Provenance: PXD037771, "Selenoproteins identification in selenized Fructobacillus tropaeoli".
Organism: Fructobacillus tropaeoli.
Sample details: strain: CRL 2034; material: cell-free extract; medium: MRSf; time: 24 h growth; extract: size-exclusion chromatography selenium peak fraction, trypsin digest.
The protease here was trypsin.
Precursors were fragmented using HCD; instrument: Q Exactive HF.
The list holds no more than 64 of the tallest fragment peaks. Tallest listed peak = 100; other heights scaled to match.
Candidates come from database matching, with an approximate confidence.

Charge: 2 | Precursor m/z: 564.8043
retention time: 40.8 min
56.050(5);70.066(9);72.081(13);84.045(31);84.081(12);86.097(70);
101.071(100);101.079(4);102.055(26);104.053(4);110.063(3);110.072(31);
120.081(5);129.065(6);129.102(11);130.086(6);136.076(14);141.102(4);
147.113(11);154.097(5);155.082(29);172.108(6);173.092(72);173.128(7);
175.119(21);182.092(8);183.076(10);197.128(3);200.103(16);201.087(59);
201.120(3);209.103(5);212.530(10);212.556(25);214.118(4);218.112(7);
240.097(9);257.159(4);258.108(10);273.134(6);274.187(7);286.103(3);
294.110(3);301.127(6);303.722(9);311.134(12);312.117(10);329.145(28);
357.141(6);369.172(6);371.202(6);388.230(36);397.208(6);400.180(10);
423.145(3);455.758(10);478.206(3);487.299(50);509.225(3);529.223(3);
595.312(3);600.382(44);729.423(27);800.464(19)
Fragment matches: 175.119 = y1; 274.187 = y2; 388.230 = y3; 487.299 = y4; 600.382 = y5; 729.423 = y6; 800.464 = y7; 201.087 = b2; 329.145 = b3; 400.180 = b4; 529.223 = b5; 257.159 = y2-NH3; 371.202 = y3-NH3; 455.758 = y8-H2O²⁺; 183.076 = b2-H2O; 311.134 = b3-H2O; 312.117 = b3-NH3; 173.092 = a2; 172.108 = int QA-CO; 200.103 = int QA; 214.118 = int VN; 240.097 = int EQ-H2O; 258.108 = int EQ; 72.081 = imm V; 84.045 = imm E-H2O; 86.097 = imm L/I; 101.071 = imm Q; 102.055 = imm E
Best match: AEQAEIVNVR
Posterior probability: 99%
Could also be: none in contention
Chemical formula: C47H81N15O17
Theoretical neutral mass: 1127.5935 Da
Intensity explained: 71%
Bond coverage: 8 of 9
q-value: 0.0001
Neutral mass: 1127.594 Da
Residues whose order the peaks leave open: A1-E2